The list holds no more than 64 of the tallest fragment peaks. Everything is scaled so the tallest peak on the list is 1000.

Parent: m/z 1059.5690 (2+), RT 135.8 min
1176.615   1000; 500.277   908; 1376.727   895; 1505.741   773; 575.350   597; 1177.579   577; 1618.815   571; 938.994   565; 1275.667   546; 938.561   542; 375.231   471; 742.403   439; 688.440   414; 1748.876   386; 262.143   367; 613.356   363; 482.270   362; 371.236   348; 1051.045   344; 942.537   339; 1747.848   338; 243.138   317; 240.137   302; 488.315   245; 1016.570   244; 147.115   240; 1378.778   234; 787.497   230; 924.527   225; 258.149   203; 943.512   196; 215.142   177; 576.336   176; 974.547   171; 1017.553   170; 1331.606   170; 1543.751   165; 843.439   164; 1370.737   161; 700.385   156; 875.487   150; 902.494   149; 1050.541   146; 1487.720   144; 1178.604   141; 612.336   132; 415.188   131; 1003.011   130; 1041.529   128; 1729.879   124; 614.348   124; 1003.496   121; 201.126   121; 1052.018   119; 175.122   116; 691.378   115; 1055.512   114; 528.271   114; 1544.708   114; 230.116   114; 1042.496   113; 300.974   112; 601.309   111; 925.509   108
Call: IEKELETVC[Carbamidomethyl]NDVLSLLDK - 99%
Modified residues: carbamidomethylation on C9 | Formula: C91H156N22O33S | Mass error: +14.6 ppm | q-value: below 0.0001 | Species: Homo sapiens | Neutral mass: 2117.123 Da | Order not shown by the fragments: N10-D11
Explained peaks: 1176.62 (y10) | 500.28 (b4) | 1376.73 (y12) | 1505.74 (y13) | 575.35 (y5) | 1618.82 (y14) | 1275.67 (y11) | 375.23 (y3) | 742.40 (b6) | 688.44 (y6) | 262.14 (y2) | 613.36 (b5) | 482.27 (b4-H2O) | 371.24 (b3) | 1051.05 (prec-NH3++) | 942.54 (b8) | 1747.85 (y15) | 243.14 (b2) | 240.14 (int(EK-H2O)) | 488.32 (y4) | 1016.57 (y9) | 147.12 (y1) | 787.50 (y7) | 924.53 (b8-H2O) | 258.15 (int(EK)) | 215.14 (a2) | 1331.61 (b11) | 1543.75 (b13) | 843.44 (b7) | 1050.54 (prec-H2O++) | 1487.72 (y13-H2O) | 1003.01 (y17++) | 1729.88 (y15-H2O) | 201.13 (int(TV)) | 925.51 (b8-NH3)

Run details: This one is from Homo sapiens. Enzymatic digestion was performed using trypsin. For these measurements the instrument was Q Exactive and fragmentation was done by HCD.